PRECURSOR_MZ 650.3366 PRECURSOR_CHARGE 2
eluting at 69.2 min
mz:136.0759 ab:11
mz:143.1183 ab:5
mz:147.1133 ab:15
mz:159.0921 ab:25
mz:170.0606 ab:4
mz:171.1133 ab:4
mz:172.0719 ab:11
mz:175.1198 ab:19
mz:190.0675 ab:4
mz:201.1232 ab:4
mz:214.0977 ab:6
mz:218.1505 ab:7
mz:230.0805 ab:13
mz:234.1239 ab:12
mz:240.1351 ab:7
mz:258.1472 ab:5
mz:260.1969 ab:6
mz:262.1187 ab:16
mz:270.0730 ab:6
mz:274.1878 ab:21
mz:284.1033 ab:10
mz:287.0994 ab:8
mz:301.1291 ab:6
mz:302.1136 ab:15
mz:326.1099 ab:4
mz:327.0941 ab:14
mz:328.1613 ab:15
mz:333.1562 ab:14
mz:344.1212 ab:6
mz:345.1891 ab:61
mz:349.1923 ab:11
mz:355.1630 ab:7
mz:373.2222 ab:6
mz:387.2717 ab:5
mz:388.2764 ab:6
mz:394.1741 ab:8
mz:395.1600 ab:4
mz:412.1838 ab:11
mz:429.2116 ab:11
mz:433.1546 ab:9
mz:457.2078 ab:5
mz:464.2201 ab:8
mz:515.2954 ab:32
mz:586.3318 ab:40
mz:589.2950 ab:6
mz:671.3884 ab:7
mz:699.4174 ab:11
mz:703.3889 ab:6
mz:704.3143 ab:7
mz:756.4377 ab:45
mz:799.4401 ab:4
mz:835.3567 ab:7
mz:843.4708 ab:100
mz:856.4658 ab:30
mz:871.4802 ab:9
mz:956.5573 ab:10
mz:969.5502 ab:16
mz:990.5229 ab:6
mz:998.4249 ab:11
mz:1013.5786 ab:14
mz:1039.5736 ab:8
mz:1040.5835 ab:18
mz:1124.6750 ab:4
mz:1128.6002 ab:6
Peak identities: 143.1183: int(GL-CO) | 171.1133: int(GL) | 172.0719: b2 | 175.1198: y1 | 201.1232: int(LS) | 240.1351: int(GLS-H2O) | 258.1472: int(GLS) | 270.0730: b3-NH3 | 287.0994: b3 | 326.1099: b4-H2O | 327.0941: b4-NH3 | 328.1613: y3-NH3 | 344.1212: b4 | 345.1891: y3 | 429.2116: a5 | 457.2078: b5 | 515.2954: y5 | 586.3318: y6 | 699.4174: y7 | 756.4377: y8 | 843.4708: y9 | 956.5573: y10 | 1013.5786: y11 | 1128.6002: y12
Match: GNDGLSGLAGIP(ox)GR (0.75); alternatively something unlisted (0.25)
Measured neutral mass: 1298.659 Da

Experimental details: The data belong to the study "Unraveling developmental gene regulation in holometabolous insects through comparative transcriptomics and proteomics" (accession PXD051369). Sample origin: Bombyx mori. The sample: material: whole animal; time: pupa, day 3 post-pupation; stage: pupa. Digested with trypsin. Instrument: Orbitrap Exploris 480; fragmentation: HCD.